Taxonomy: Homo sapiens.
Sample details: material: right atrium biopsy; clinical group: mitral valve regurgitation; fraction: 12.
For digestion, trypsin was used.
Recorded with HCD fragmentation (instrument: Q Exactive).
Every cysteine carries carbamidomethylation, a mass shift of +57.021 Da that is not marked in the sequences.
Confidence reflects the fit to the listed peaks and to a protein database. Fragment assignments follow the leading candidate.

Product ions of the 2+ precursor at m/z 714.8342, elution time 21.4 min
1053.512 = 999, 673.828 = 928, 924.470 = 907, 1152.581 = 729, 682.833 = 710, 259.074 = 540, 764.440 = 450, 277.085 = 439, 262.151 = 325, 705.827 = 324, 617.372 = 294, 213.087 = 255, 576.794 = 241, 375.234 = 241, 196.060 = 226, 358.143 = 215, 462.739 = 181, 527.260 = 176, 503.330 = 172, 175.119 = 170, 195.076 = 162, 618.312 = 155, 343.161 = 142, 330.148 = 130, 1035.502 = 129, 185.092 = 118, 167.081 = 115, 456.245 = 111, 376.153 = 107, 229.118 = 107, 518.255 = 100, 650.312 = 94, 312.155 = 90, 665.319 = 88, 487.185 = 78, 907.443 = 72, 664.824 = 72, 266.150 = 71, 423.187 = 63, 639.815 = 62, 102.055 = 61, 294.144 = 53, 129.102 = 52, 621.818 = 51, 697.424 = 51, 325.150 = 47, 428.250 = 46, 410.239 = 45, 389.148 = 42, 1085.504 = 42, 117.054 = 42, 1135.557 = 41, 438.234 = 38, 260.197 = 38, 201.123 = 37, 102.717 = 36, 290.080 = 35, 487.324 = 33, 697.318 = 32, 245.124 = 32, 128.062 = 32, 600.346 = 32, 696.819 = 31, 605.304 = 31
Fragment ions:
- 102.055: a_1
- 175.119: y_1
- 201.123: internal IS
- 213.087: b_2-CH4SO
- 229.118: internal VE
- 245.124: y_2-NH3
- 259.074: b_2-H2O
- 262.151: y_2
- 277.085: b_2
- 290.080: internal EC
- 312.155: b_3-CH4SO
- 358.143: b_3-H2O
- 375.234: y_3
- 376.153: b_3
- 389.148: internal VEC
- 462.739: y_7++
- 487.185: b_4-H2O
- 503.330: y_4
- 518.255: y_8-H2O++
- 527.260: y_8++
- 576.794: y_9++
- 600.346: y_5-NH3
- 617.372: y_5
- 618.312: y_10-CH4SO++
- 650.312: y_10++
- 682.833: precursor-CH4SO++
- 705.827: precursor-H2O++
- 764.440: y_6
- 907.443: y_7-NH3
- 924.470: y_7
- 1035.502: y_8-H2O
- 1053.512: y_8
- 1135.557: y_9-NH3
- 1152.581: y_9
Best match: EM[Oxidation]VECFNKISR
Probability correct: 99%
Mods: oxidation on M2
Elemental formula: C59H97N17O20S2
Explained intensity: 74%
Backbone bonds with an ion: 10 of 10
Protein match: Delta(3,5)-Delta(2,4)-dienoyl-CoA isomerase, mitochondrial (ECH1, Q13011)
Residues: 88-98
Taxon: Homo sapiens
Observed mass: 1427.654 Da
Stretches of unproven order: none